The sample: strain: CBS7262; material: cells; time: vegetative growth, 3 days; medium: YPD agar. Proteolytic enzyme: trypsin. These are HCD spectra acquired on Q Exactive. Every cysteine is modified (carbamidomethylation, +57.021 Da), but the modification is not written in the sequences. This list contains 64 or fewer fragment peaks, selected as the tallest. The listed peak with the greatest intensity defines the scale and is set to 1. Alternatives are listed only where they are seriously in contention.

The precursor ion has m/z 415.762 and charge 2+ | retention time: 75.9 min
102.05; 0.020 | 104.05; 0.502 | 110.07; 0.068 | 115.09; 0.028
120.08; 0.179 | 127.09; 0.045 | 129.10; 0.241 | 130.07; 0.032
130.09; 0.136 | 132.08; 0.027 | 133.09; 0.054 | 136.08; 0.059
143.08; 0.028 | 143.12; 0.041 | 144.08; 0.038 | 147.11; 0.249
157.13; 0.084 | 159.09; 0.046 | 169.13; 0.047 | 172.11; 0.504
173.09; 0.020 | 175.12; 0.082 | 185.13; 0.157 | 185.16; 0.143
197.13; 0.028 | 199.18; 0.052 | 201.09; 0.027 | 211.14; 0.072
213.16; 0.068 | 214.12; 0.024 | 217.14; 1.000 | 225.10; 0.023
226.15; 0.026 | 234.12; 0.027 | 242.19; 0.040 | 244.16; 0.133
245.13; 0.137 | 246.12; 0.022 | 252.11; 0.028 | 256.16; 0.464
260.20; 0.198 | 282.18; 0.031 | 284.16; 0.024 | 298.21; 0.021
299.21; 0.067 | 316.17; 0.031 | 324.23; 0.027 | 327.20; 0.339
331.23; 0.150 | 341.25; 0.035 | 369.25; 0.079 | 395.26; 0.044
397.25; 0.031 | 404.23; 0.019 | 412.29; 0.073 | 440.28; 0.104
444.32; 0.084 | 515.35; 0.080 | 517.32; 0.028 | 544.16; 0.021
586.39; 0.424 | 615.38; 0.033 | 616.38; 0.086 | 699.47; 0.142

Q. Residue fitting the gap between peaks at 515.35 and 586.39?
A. Here the gap is 71.04, a match for alanine (A) with its residue mass of 71.04.

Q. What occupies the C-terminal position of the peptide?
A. K (lysine).

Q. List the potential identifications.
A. MLAAIALK, 0.99

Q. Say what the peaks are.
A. 104.05 -> Imm-M, 115.09 -> AA-CO internal, 129.10 -> y1-H2O, 130.09 -> y1-NH3, 143.08 -> AA internal, 147.11 -> y1, 157.13 -> LA-CO internal, 185.13 -> LA internal, 217.14 -> a2, 242.19 -> y2-H2O, 245.13 -> b2, 256.16 -> LAA internal, 260.20 -> y2, 298.21 -> IAL internal, 316.17 -> b3, 327.20 -> AAIA internal, 331.23 -> y3, 369.25 -> LAAI internal, 444.32 -> y4, 515.35 -> y5, 586.39 -> y6, 699.47 -> y7